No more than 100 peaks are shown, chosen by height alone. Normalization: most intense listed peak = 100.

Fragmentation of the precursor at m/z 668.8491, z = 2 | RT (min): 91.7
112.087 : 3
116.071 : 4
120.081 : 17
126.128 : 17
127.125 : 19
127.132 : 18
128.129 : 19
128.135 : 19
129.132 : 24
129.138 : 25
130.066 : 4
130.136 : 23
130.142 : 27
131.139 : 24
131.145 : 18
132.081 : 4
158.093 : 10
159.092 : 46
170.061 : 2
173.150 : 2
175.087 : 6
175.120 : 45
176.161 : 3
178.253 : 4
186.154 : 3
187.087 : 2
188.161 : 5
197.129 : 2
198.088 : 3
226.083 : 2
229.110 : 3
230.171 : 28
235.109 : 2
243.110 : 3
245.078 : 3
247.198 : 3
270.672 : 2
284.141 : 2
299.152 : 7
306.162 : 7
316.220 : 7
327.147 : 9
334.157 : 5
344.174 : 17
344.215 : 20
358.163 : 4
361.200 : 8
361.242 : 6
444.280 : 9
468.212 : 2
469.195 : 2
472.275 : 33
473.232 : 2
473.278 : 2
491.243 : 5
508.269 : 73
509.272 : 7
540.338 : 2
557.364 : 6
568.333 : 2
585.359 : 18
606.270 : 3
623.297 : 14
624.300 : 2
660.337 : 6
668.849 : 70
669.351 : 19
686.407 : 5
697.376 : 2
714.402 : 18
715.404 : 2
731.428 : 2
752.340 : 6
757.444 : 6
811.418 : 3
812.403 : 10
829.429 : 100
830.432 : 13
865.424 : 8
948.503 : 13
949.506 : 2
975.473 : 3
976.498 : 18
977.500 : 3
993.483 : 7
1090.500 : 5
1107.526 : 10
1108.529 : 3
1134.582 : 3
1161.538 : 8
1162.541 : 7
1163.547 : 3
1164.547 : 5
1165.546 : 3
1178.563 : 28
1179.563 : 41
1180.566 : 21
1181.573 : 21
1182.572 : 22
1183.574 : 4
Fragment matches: immonium R-17 = 112.087, immonium F = 120.081, tag reporter = 126.128, tag reporter = 127.125, tag reporter = 127.132, tag reporter = 128.129, tag reporter = 128.135, tag reporter = 129.132, tag reporter = 129.138, tag reporter = 130.136, tag reporter = 130.142, tag reporter = 131.139, tag reporter = 131.145, y1-17 = 158.093, immonium W = 159.092, y1 = 175.120, tag ion = 230.171, int. ED = 245.078, int. FW-28 = 306.162, a1 = 316.220, int. FW = 334.157, y2-17 = 344.174, b1 = 344.215, int. LED = 358.163, y2 = 361.200, a2 = 444.280, b2 = 472.275, b2 13C = 473.278, y3-17 = 491.243, y3 = 508.269, y3 13C = 509.272, a3 = 557.364, b3-17 = 568.333, b3 = 585.359, y4-17 = 606.270, y4 = 623.297, y4 13C = 624.300, prec-17^2+ = 660.337, prec^2+ = 668.849, prec^2+ 13C = 669.351, a4 = 686.407, b4-17 = 697.376, b4 = 714.402, b4 13C = 715.404, y5 = 752.340, b5-18 = 811.418, b5-17 = 812.403, b5 = 829.429, b5 13C = 830.432, y6 = 865.424, a6 = 948.503, a6 13C = 949.506, y7-18 = 975.473, b6 = 976.498, b6 13C = 977.500, y7 = 993.483
Rank 1: [TMT6plex]-NQLEDFWR, probability 0.99
PTMs: a TMT 6/10/11-plex tag on the N-terminus | Theoretical neutral mass: 1335.6774 Da | Error: +4.6 ppm | Share of listed intensity explained: 77% | Precursor neutral mass: 1335.684 Da

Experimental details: The sample comes from Desulfitobacterium hafniense DCB-2. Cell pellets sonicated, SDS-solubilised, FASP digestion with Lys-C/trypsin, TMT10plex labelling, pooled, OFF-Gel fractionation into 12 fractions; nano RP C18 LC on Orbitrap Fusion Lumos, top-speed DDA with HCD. The sample: strain: DCB-2; material: cells; extract: OFF-Gel peptide fraction; fraction: 02. The digest was prepared with trypsin. The instrument was Orbitrap Fusion Lumos, and the fragmentation method was HCD.